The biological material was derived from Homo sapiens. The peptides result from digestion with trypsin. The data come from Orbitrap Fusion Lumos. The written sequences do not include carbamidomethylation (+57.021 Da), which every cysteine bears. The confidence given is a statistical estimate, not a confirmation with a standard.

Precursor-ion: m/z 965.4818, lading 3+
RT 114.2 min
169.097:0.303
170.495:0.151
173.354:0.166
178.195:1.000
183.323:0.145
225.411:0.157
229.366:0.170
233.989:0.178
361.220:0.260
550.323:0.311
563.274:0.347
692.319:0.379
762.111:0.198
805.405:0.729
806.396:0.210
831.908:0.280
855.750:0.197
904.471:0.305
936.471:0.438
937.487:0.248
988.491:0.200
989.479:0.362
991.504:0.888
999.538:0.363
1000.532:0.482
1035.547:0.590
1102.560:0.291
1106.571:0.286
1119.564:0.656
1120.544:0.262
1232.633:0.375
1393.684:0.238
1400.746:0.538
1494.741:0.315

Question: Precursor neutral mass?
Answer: A neutral mass of 2893.424 Da follows from (m/z − 1.00728) × 3.

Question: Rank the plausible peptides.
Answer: SLLHVEQEVAGDDTPALQSVLESDSVR
How sure: 0.99

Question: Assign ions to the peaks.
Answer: 361.220 y3 +SVR | 563.274 y5 +SD | 692.319 y6 +E | 805.405 y7 +L | 904.471 y8 +V | 991.504 y9 +S | 1119.564 y10 +Q | 1232.633 y11 +L | 1400.746 y13 +PA | 936.471 b8 | 1035.547 b9 +V | 1106.571 b10 +A | 1393.684 b13 +GDD | 831.908 b16 2+ +TPA | 169.097 int. PA

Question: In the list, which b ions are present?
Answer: b8, b9, b10, b13 and b16.

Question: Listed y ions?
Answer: y3, y5, y6, y7, y8, y9, y10, y11 and y13.